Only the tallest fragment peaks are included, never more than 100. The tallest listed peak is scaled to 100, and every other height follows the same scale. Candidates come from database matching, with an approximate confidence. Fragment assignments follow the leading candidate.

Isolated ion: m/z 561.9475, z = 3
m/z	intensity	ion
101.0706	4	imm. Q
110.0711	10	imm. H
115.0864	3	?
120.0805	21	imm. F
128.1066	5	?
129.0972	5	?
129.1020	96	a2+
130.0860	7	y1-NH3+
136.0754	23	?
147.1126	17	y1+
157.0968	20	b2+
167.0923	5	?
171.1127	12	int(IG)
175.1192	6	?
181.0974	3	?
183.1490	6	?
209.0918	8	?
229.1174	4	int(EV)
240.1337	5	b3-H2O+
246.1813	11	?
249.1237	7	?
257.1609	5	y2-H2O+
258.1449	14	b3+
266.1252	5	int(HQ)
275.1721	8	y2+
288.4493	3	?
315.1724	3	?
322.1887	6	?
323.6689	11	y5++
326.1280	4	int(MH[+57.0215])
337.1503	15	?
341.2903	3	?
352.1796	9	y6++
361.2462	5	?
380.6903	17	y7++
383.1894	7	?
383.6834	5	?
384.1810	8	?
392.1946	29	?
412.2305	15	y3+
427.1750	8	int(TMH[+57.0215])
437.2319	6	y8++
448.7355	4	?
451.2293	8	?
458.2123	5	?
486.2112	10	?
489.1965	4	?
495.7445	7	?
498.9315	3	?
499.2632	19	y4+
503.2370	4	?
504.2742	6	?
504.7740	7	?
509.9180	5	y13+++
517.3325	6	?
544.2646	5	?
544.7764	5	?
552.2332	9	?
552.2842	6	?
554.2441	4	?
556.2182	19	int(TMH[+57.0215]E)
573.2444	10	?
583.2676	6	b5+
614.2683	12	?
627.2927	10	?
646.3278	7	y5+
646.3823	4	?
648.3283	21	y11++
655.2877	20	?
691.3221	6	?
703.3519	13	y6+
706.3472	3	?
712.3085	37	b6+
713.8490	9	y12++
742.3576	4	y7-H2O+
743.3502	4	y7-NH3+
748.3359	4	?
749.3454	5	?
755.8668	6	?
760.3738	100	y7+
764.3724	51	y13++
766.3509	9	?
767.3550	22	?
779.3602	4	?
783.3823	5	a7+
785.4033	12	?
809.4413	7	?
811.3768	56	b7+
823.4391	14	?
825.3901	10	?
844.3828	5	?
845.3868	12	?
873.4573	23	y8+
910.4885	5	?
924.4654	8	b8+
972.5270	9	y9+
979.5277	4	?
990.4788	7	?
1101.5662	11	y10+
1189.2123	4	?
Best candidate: GVTMH[+57.0215]EVIGGFSHQK
Estimated probability: 90%
Runners-up: none
Mods: carbamidomethylation on H5
Chemical formula: C73H114N22O22S
Error: +0.5 ppm
Intensity explained: 61%
Bond coverage: 13 of 14

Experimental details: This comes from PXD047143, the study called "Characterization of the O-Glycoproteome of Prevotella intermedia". organism=Prevotella intermedia ATCC 25611 = DSM 20706. The sample: strain: ATCC 25611. Cleaved with trypsin. MS/MS acquired on Orbitrap Fusion Lumos.